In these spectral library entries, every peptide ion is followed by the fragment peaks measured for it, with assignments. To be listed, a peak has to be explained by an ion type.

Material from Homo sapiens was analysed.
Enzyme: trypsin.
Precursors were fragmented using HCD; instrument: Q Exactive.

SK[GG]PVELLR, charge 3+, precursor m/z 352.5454
-----
[530.3313, 100] "y4"
[175.1193, 64] "y1"
[401.2878, 55] "y3"
[288.2033, 39] "y2"
[629.3999, 39] "y5"
[512.3206, 21] "y4-H2O"
[102.0557, 21] "Imm-E"
[271.1766, 18] "y2-NH3"
[363.7291, 18] "y6 2+"
[726.4529, 18] "y6"
[330.1780, 16] "b2"
[326.1714, 12] "PVE internal"
-----
ID confidence: confident

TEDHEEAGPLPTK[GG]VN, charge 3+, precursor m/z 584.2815
-----
[869.3292, 100] "b8"
[540.3154, 60] "PTK[GG]V internal"
[672.3692, 60] "y5"
[133.0612, 56] "y1"
[851.3193, 24] "b8-H2O"
[342.2143, 24] "K[GG]V internal"
[183.1496, 22] "PL-CO internal"
[441.2467, 19] "PTK[GG] internal"
[423.2353, 17] "PTK[GG]-H2O internal"
[741.2708, 16] "b6"
[612.2277, 16] "b5"
[443.2631, 14] "TK[GG]V internal"
[483.6948, 14] "b9 2+"
[474.6901, 13] "b9-H2O 2+"
[812.3034, 13] "b7"
[155.0818, 13] "GP internal"
[336.6877, 13] "y5 2+"
[110.0719, 12] "Imm-H"
[474.2689, 10] "y3"
[794.2974, 10] "b7-H2O"
[426.1635, 9] "b8-H2O 2+"
[655.3438, 8] "y5-NH3"
[344.1943, 8] "TK[GG] internal"
[483.1844, 8] "b4"
[841.3338, 7] "a8"
[115.0508, 7] "y1-H2O"
[211.1444, 7] "PL internal"
[102.0557, 7] "Imm-E"
[1079.4673, 6] "b10"
[199.1079, 6] "PT internal"
[203.1029, 6] "a2"
[425.2513, 5] "TK[GG]V-H2O internal"
[127.0873, 5] "GP-CO internal"
[654.3599, 5] "y5-H2O"
[314.2190, 5] "K[GG]V-CO internal"
-----
ID confidence: confident

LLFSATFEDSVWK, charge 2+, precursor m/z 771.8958
-----
[120.0814, 100] "Imm-F"
[199.1809, 57] "a2"
[227.1759, 43] "b2"
[129.1028, 25] "y1-H2O"
[333.1929, 15] "y2"
[147.1133, 14] "y1"
[159.0921, 9] "Imm-W"
[233.1654, 9] "LF-CO internal"
[519.2955, 8] "y4"
[217.0974, 8] "FS-H2O internal"
[235.1078, 8] "FS internal"
[207.1131, 8] "FS-CO internal"
[130.0869, 8] "y1-NH3"
[910.4348, 7] "y7"
[1011.4816, 7] "y8"
[461.2735, 6] "b4"
[261.1603, 6] "LF internal"
[1169.5504, 5] "y10"
[102.0557, 5] "Imm-E"
[763.3638, 5] "y6"
[634.3186, 5] "y5"
[1082.5095, 5] "y9"
[159.0769, 4] "SA internal"
-----
ID confidence: confident